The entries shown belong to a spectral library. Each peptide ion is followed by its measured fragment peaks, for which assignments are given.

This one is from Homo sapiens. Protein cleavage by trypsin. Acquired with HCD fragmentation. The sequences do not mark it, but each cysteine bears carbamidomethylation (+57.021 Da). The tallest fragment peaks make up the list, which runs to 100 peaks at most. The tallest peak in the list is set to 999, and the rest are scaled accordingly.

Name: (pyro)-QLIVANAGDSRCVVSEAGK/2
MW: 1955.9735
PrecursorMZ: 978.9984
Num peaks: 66
120.65 52
122.03 41
129.10 394 y1-H2O
130.09 96 y1-NH3
141.08 46
147.11 420 y1
153.45 42
154.77 43
171.74 45
186.12 176 y2-H2O
187.11 52 y2-NH3
204.14 999 y2
226.01 48
228.13 46
275.17 903 y3
276.10 83
310.21 208 a3
315.90 49
338.21 629 b3
372.23 251
380.01 49
384.23 192
386.21 100 y4-H2O
404.22 305 y4
409.28 424 a4
429.18 98
437.28 810 b4
491.25 815 y5
508.32 234 b5
528.79 80
546.78 325 y10^2+
590.32 317 y6
622.37 60 b6
633.85 108
668.32 230 y13^2+
674.68 59
693.40 397 b7
725.35 300 y14^2+
760.86 512 y15^2+
762.86 52
804.90 70
810.40 275 y16^2+
818.39 71
835.95 98
836.43 76
957.98 77
961.00 65
961.48 72
970.00 224 prec-H2O^2+
970.49 508 prec-NH3^2+
971.48 91
1092.55 590 y10
1264.60 299 y12
1266.67 95
1335.63 93 y13
1367.68 231 b13
1449.68 234 y14
1450.69 239 y14 13C
1466.75 386 b14
1520.69 206 y15
1521.71 189
1553.75 92
1554.76 107
1682.83 419 b16
1753.85 109 b17
1810.87 83 b18
ID confidence: 0.99

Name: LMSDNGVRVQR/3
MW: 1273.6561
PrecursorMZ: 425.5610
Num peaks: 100
101.07 65 imm(Q)
102.06 72
104.05 107 imm(M)
110.07 68
112.08 25
112.09 43 imm(R-NH3)
113.07 19
115.05 21
115.09 28
116.07 28
120.08 94
124.11 88
127.09 29
129.10 213 int GV-CO
130.05 19
130.09 115
133.04 26
136.08 132
140.07 32
141.10 23
143.12 56
145.10 26
146.06 23
147.04 42
147.11 187
152.07 18
155.08 26
157.06 70
157.10 22 int GV
157.13 76
158.09 25 y1-NH3
167.08 26
169.10 25
169.13 925
169.17 18
171.11 27
173.09 24
173.13 41
175.07 55 int SD-CO
175.12 213 y1
183.11 20
185.09 35
185.13 37
185.17 163
187.14 181
191.09 23 int MS-CO
195.08 34
197.13 40
197.17 20
201.12 26
203.07 61 int SD
212.10 31
213.09 26
213.16 31
215.14 52
217.08 20
217.14 412 a2
219.08 18 int MS
226.12 19
240.10 23
241.08 24
244.17 44
245.13 45 b2
246.18 27
248.16 19
260.20 48
303.18 32 y2
341.22 23
357.72 32 y6^2+
371.24 47
402.25 50 y3
406.23 69 y7-NH3^2+
414.75 709 y7^2+
418.76 19
440.28 34
464.26 19
472.26 71 y8^2+
474.26 19
474.29 26
506.77 32 y9-H2O^2+
507.26 54 y9-NH3^2+
515.78 999 y9^2+
521.28 29
529.78 21
538.30 33
539.35 30
541.32 66 y4-NH3
545.33 65
572.29 95 y10-H2O^2+
581.30 524 y10^2+
595.81 18
635.32 28
636.31 125
640.39 17 y5-NH3
654.37 17
697.41 48 y6-NH3
737.39 18
811.46 32 y7-NH3
856.43 25
987.47 19
ID confidence: 0.99

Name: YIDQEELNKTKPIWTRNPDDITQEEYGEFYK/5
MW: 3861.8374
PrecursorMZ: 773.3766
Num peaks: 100
277.16 278 b2
283.14 65
310.18 414 y2
334.14 168 int GEF
350.14 202 int EYG
370.13 48
371.16 58
373.14 99 int DQE
387.15 49 int QEE
392.18 104 b3
457.24 425 y3
461.17 48
497.20 57 int YGEF
502.18 164 int DQEE
548.26 131
586.29 195 y4
587.76 111 y9-H2O^2+
608.24 51
612.41 50
615.26 51
640.42 170
643.31 963 y5
649.28 47 b5
689.68 95
699.31 113
727.69 218
765.39 62
765.73 98
768.42 96
793.40 152
806.37 999 y6
806.49 52
814.40 50
819.74 446 b20^3+
841.46 47
857.77 55
858.11 95
885.12 156
885.40 202
885.78 63
886.43 47
891.44 142
904.97 46
905.48 65
917.41 159 y7-H2O
928.13 55
934.13 94
935.41 526 y7
957.46 52
958.44 53
961.50 49
962.50 52
969.50 154
998.47 46
999.47 49
1004.98 48
1010.57 124
1011.56 49
1028.44 54
1033.52 54
1034.02 129
1046.45 123 y8-H2O
1058.54 48
1064.46 561 y8
1081.57 52
1082.52 202
1083.55 135
1086.55 205
1091.04 355
1091.54 551
1095.52 538
1131.58 47
1133.58 115
1147.58 171
1157.49 58
1175.49 249 y9-NH3
1176.52 132
1189.10 162
1192.52 210 y9
1193.54 51 y19-H2O^2+
1198.60 51
1209.61 164
1221.10 61
1223.62 59
1229.10 236 b20^2+
1229.61 501
1234.61 110 b10
1251.11 49 y20^2+
1251.61 90 y20^2+ 13C
1252.09 61
1285.65 97 b21^2+
1291.65 143
1293.60 59
1309.66 58
1325.68 52
1327.67 187 b22-NH3^2+
1336.19 54 b22^2+
1336.69 168 b22^2+ 13C
1362.70 129 b11
1566.78 54
ID confidence: 0.99

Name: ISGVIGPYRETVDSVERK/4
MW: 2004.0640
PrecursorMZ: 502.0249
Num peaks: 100
101.07 100
102.06 70 imm(E)
104.05 92
115.09 56
120.08 359
129.10 396 y1-H2O
130.09 123 y1-NH3
133.04 106
136.08 100 imm(Y)
143.12 85
145.06 49
147.11 316 y1
157.10 391
159.11 74
171.11 67
173.13 290 a2
175.12 83
185.17 818
187.11 58
187.14 64
197.13 50
199.11 79
199.18 164
201.12 245 b2
203.10 59
205.10 276
213.16 403
215.14 143
217.14 57
226.12 76 int SGV-H2O
227.18 75
229.12 103
231.10 146
233.10 99
235.14 64
240.14 85 b3-H2O
243.14 78
244.13 370 int SGV
244.17 51
258.15 56 b3
260.20 90
293.15 71
293.65 58
298.18 53
301.19 152
303.22 68 y2
309.68 76 y5^2+
313.16 62
314.21 53
319.15 88
329.22 91 a4
333.19 136
357.22 69 b4
361.24 53
370.22 69
432.26 70 y3
433.78 313
442.77 79
443.26 108
446.27 243
449.23 182
462.30 125
469.29 49
492.30 116
492.80 133
493.59 69 y12^3+
512.93 82
522.76 123
531.33 49 y4
550.30 142 y14^3+
558.30 50
559.36 230
573.34 163
575.39 240
618.36 223 y5
636.82 89
647.33 53
662.37 50
672.33 71
674.45 85
675.84 70
688.40 178
704.35 227
726.39 78
733.39 145 y6
739.89 354 y12^2+
746.41 53
747.40 59
759.39 79 y13-H2O^2+
759.89 87 y13-NH3^2+
760.89 128
761.50 129
768.40 999 y13^2+
773.39 53
789.45 582
824.94 506 y14^2+
897.45 115
902.54 58
918.43 80
1031.52 50
ID confidence: 0.99